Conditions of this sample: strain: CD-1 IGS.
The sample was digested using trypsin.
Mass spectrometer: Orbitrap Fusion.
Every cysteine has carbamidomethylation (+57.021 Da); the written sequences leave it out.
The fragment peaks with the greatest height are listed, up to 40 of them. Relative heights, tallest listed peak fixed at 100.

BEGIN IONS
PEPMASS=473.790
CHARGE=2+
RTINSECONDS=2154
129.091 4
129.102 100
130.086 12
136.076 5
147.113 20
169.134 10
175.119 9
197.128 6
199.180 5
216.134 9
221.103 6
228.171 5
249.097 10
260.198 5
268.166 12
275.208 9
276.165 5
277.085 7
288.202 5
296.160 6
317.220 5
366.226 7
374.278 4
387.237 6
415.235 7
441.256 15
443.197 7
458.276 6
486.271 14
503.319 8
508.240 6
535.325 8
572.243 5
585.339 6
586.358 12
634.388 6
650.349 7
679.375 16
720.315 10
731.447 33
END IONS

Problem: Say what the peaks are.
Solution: 129.102 = y1-18, 731.447 = y7, 147.113 = y1, 486.271 = internal PVAFA, 268.166 = y5(2+), 130.086 = y1-17, 216.134 = b2, 535.325 = y5, 415.235 = internal PVAF, 366.226 = y7(2+), 296.160 = b3-17, 634.388 = y6, 585.339 = internal PVAFAV, 228.171 = y2-18, 317.220 = y3

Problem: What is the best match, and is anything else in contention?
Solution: SKPVAFAVK (prob. 0.99)